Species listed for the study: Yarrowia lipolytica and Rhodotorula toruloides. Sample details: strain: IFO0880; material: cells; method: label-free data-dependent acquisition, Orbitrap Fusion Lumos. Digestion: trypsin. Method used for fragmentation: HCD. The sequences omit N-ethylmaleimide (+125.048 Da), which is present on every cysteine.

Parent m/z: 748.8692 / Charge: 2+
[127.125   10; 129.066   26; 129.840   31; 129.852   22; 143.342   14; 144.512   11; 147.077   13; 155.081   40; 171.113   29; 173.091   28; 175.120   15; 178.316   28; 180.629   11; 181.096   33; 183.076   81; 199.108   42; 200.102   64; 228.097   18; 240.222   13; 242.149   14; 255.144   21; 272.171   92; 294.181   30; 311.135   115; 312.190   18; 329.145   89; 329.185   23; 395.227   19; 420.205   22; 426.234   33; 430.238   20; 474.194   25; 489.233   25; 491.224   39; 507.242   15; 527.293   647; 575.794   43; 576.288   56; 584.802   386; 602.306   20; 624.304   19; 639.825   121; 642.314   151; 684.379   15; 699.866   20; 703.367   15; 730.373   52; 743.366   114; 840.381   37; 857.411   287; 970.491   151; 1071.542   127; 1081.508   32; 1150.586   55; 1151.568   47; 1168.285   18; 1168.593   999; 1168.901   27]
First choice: EAQPTLNTDPSAPR
Probability correct: 99%
Modifications: none; Elemental formula: C62H101N19O24; Precursor mass error: -1.9 ppm; Explained intensity: 87%; Backbone bonds with an ion: 10 of 13; Residues the ladder does not order: E1-Q3, S11-A12
Marked peaks:
m/z 171.113: int PT-CO
m/z 173.091: a2
m/z 175.120: y1
m/z 181.096: int PT-H2O
m/z 183.076: b2-H2O
m/z 199.108: int PT
m/z 200.102: int AQ
m/z 255.144: y2-NH3
m/z 272.171: y2
m/z 294.181: int PTL-H2O
m/z 311.135: b3-H2O
m/z 312.190: int PTL
m/z 329.145: b3
m/z 420.205: y8-H2O²⁺
m/z 426.234: int PTLN
m/z 430.238: y4
m/z 527.293: y5
m/z 575.794: y11-H2O²⁺
m/z 576.288: y11-NH3²⁺
m/z 584.802: y11²⁺
m/z 624.304: y6-H2O
m/z 639.825: y12-H2O²⁺
m/z 642.314: y6
m/z 743.366: y7
m/z 840.381: y8-NH3
m/z 857.411: y8
m/z 970.491: y9
m/z 1071.542: y10
m/z 1150.586: y11-H2O
m/z 1151.568: y11-NH3
m/z 1168.593: y11